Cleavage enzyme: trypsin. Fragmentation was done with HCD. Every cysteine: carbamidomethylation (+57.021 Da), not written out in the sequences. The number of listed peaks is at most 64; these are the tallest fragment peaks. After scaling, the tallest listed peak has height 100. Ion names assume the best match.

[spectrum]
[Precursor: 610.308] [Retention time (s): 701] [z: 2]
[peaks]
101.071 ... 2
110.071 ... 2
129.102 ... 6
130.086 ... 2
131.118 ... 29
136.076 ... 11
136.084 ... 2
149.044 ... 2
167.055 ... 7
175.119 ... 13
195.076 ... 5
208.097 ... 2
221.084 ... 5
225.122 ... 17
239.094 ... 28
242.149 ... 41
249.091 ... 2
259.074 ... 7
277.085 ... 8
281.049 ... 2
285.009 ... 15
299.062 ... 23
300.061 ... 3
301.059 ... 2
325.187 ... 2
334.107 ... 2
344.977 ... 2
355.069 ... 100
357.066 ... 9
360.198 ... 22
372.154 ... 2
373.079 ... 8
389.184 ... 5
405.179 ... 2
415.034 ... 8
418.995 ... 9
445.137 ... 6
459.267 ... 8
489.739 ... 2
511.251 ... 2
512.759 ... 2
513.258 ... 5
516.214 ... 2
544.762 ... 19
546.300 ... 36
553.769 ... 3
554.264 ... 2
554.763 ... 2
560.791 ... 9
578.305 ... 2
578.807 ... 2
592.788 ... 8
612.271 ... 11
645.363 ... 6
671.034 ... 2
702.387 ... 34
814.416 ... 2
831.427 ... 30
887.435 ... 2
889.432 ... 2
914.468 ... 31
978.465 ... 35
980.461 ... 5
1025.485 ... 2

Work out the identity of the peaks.
y1 +R	175.119
y3 +GQ	360.198
y4 +V	459.267
y5 +S	546.300
y6 +V	645.363
y7 +G	702.387
y8 +E	831.427
y9 +M(+15.99)	978.465
y9²⁺	489.739
y10²⁺ +Q	553.769
b2 +LQ	242.149
b3 +M(+15.99)	389.184
y9-CH4SO	914.468
y10-H2O²⁺	544.762
b2-NH3	225.122
b3-CH4SO	325.187
b3-NH3	372.154
b5-CH4SO	511.251
precursor-CH4SO²⁺	578.305
int(M(+15.99)E-CO)	249.091
int(M(+15.99)E-H2O)	259.074
int(M(+15.99)E)	277.085
int(M(+15.99)EG)	334.107
imm(Q)	101.071
precursor-CH4SO²⁺ M+1	578.807

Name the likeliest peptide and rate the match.
LQM(+15.99)EGVSVGQR (0.99)

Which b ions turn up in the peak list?
b2 and b3.

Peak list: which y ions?
y1, y3, y4, y5, y6, y7, y8, y9 and y10.